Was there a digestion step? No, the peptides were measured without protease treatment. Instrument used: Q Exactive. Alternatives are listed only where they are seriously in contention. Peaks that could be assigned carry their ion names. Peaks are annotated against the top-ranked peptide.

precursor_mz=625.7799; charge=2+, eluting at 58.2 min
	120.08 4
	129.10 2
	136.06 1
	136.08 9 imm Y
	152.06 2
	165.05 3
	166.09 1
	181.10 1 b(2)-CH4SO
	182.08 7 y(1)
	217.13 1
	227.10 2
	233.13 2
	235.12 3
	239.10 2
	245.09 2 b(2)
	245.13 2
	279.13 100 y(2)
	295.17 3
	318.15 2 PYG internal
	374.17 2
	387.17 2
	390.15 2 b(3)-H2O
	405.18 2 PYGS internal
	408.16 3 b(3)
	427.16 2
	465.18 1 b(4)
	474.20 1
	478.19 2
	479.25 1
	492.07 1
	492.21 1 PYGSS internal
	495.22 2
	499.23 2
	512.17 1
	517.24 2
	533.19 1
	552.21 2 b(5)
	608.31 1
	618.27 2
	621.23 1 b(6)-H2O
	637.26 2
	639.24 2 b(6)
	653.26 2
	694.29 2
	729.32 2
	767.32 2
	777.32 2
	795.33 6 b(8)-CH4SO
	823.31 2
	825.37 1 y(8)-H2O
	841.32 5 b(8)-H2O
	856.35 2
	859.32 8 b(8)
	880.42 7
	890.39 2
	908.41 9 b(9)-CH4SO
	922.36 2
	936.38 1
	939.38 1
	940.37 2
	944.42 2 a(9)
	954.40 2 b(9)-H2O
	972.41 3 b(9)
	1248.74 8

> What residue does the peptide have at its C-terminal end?
Tyrosine, Y.

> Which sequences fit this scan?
{"M(+15.99)PYGSSYGIPY": 0.99}

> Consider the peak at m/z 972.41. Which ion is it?
Peak m/z 972.41 -> b(9): the first 9 residues (MPYGSSYGI), charge 1+.

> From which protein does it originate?
PAX3- and PAX7-binding protein 1 (PAXBP1, Q9Y5B6), residues 345 to 355.

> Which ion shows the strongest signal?
m/z 279.13 is identified as y(2), representing the last 2 residues (PY), charge 1+.